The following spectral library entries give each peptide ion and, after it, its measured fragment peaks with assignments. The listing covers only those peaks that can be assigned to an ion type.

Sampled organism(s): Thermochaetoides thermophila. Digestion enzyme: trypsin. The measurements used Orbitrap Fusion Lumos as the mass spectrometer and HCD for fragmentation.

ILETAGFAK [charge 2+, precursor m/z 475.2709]
199.180 100 a2
205.097 6 int GF
215.139 16 int LE-CO
218.150 18 y2
227.175 29 b2
230.113 6 int TAG
243.134 11 int LE
276.134 25 int AGF
365.218 9 y3
422.239 22 y4
493.278 9 y5
594.324 27 y6
723.367 83 y7
836.451 48 y8
Est. probability: 0.99

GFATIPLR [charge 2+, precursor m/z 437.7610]
205.097 52 b2
258.124 14 b3-H2O
359.172 13 b4-H2O
368.229 24 y3-NH3
385.256 83 y3
498.339 27 y4
599.386 65 y5
652.416 14 y6-H2O
670.425 100 y6
Est. probability: 0.99

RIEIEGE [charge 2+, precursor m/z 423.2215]
187.071 39 y2-H2O
205.081 73 y2
215.138 3 int IE-CO
242.197 4 a2
243.133 5 int IE
253.165 2 b2-NH3
270.192 7 b2
316.114 5 y3-H2O
371.240 10 a3
381.225 2 b3-H2O
382.208 7 b3-NH3
399.235 84 b3
484.324 27 a4
494.308 6 b4-H2O
495.292 4 b4-NH3
512.319 70 b4
613.366 64 a5
623.350 3 b5-H2O
624.335 6 b5-NH3
641.361 100 b5
670.388 13 a6
680.372 6 b6-H2O
681.361 2 b6-NH3
698.383 43 b6
845.436 1 parent
Est. probability: 0.98